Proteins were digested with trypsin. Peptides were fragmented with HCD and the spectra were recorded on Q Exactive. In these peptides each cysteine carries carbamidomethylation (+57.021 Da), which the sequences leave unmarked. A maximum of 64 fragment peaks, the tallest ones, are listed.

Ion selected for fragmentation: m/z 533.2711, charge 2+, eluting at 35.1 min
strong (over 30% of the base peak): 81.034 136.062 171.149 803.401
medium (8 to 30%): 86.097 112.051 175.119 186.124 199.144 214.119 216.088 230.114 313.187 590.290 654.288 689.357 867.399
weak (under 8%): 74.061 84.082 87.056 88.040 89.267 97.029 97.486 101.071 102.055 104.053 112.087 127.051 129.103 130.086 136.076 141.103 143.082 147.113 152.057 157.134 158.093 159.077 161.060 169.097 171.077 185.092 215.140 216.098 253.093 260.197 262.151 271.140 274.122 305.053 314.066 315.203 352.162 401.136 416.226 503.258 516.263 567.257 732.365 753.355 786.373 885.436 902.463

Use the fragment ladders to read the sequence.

The precursor, m/z 533.2711 with charge state 2+, has neutral mass 1064.528 Da.

The y series is read from the C-terminus and starts from water plus a proton (19.018):
y1 175.119: +156.101 = R
y2 262.151: +87.032 = S
y? 567.257: +305.106 = a gap that this step does not resolve
y? 654.288: +87.031 = S
y? 753.355: +99.067 = V
y? 867.399: +114.044 = N
How far from the last y ion to MH+? 198.14 = possibly V + V

b ions read from the N-terminal end; the starting point is a proton (1.007):
b2 199.144: +198.137 = possibly V + V
b3 313.187: +114.043 = N

Combined: {198.137}NVS{305.106}SR. These steps give only the mass of each gap.

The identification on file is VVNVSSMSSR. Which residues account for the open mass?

VV accounts for the 198.137 gap (calc. 198.137).
SMS accounts for the 305.106 gap (calc. 305.105).
Its calculated mass is 1064.528 Da, and the precursor gives 1064.528.

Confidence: almost certain, 99%
Peak annotations: y1 175.119; y2 262.151; y5 567.257; y6 654.288; y7 753.355; y8 867.399; b2 199.144; b3 313.187; y1-NH3 158.093; a2 171.149; imm(N) 87.056; imm(M) 104.053; imm(R-NH3) 112.087